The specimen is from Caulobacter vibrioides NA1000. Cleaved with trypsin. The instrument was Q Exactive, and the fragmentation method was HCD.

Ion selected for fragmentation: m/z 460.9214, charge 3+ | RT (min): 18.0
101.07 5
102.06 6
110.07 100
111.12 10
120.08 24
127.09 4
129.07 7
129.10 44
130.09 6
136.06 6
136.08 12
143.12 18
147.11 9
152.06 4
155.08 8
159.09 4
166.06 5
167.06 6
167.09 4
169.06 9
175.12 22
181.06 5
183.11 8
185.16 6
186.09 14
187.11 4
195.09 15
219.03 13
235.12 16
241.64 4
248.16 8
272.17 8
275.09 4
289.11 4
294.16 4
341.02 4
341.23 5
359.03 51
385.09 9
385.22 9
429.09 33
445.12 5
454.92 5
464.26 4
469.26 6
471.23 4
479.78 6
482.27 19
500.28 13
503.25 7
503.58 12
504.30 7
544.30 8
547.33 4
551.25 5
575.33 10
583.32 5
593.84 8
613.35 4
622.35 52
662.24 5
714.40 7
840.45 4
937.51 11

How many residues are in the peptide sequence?
11 residues long.

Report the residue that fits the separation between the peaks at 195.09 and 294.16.
The residue matching the gap of 99.07 is valine (V), residue mass 99.07.

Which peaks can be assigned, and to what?
175.12 y1+ +R, 479.78 y7++, 544.30 y8++ +E, 593.84 y9++ +V, 622.35 y10++ +G, 195.09 b2+ +HG, 294.16 b3+ +V, 551.25 b5+ +EQ, 613.35 y4-NH3+, 714.40 y5-NH3+, 167.09 a2+, 454.92 precursor-H2O+++, 101.07 imm Q, 102.06 imm E, 110.07 imm H, 159.09 imm W

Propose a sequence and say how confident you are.
HGVEQVTIWRR
Confidence: 99%

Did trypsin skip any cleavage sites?
Cleavage was missed after R10, for a total of 1.